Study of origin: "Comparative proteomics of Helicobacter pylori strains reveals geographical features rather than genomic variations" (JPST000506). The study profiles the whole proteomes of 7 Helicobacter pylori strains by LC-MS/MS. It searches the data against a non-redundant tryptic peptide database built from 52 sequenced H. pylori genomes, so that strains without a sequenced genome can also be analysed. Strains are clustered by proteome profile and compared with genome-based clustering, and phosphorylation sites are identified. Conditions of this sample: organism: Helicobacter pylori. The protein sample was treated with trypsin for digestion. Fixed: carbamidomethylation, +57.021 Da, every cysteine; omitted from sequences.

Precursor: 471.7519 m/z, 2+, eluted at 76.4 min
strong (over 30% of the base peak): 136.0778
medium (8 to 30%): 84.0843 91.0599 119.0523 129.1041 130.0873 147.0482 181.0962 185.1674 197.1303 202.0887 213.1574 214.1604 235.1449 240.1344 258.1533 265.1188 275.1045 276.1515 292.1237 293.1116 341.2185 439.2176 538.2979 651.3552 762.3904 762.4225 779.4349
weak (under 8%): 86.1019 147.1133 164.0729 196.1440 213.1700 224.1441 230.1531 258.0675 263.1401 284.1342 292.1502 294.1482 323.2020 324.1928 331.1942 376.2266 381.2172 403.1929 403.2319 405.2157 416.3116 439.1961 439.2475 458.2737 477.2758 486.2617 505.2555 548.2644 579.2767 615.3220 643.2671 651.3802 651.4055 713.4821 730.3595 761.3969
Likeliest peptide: YQLVYEK (99%)
Molecular formula: C45H67N9O13
Calculated monoisotopic mass: 941.4858 Da
Explained intensity: 41%
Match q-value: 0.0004
Precursor neutral mass: 941.489 Da
Order not fixed by the main ion series: none
Peak labels:
| m/z | ion |
|---|---|
| 129.1041 | y1-H2O |
| 130.0873 | y1-NH3 |
| 136.0778 | imm Y |
| 147.1133 | y1 |
| 275.1045 | b2-NH3 |
| 276.1515 | y2 |
| 292.1237 | b2 |
| 341.2185 | int(QLV) |
| 376.2266 | int(LVY) |
| 381.2172 | y6-H2O^2 |
| 405.2157 | b3 |
| 439.2176 | y3 |
| 486.2617 | b4-H2O |
| 651.3802 | y5 |
| 762.3904 | y6-NH3 |
| 779.4349 | y6 |